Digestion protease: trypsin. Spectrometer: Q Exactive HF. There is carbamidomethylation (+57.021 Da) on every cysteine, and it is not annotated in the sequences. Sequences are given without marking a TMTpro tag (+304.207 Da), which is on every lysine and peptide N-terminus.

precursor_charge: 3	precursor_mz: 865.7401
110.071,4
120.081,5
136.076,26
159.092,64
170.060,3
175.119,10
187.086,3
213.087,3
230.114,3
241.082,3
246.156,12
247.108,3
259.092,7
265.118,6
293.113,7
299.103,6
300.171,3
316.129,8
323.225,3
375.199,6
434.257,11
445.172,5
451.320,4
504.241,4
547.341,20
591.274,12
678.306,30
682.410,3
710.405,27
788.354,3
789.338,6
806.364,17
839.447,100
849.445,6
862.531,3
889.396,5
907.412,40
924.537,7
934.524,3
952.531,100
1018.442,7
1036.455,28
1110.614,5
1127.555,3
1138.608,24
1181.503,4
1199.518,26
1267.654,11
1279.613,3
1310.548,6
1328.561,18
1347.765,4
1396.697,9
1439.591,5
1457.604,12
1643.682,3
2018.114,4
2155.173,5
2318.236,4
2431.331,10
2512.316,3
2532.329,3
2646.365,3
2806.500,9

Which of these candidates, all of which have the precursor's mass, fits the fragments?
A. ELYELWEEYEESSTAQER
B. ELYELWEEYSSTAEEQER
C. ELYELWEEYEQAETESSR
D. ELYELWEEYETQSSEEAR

Choice D (ELYELWEEYETQSSEEAR). Matched b and y ions by option: 15 for A, 14 for B, 15 for C and 21 for D.

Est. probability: 0.99
Peaks accounted for: 136.076 (Imm-Y); 159.092 (Imm-W); 175.119 (y(1)); 230.114 (internal TQ); 241.082 (internal EE-H2O); 246.156 (y(2)); 259.092 (internal EE); 265.118 (internal YE-CO); 293.113 (internal YE); 300.171 (internal LW); 316.129 (internal WE); 375.199 (y(3)); 434.257 (b(1)); 445.172 (internal WEE); 504.241 (y(4)); 547.341 (b(2)); 591.274 (y(5)); 678.306 (y(6)); 682.410 (a(3)); 710.405 (b(3)); 788.354 (y(7)-H2O); 789.338 (y(7)-NH3); 806.364 (y(7)); 839.447 (b(4)); 889.396 (y(8)-H2O); 907.412 (y(8)); 924.537 (a(5)); 934.524 (b(5)-H2O); 952.531 (b(5)); 1018.442 (y(9)-H2O); 1036.455 (y(9)); 1110.614 (a(6)); 1138.608 (b(6)); 1181.503 (y(10)-H2O); 1199.518 (y(10)); 1267.654 (b(7)); 1310.548 (y(11)-H2O); 1328.561 (y(11)); 1396.697 (b(8)); 1439.591 (y(12)-H2O); 1457.604 (y(12)); 1643.682 (y(13))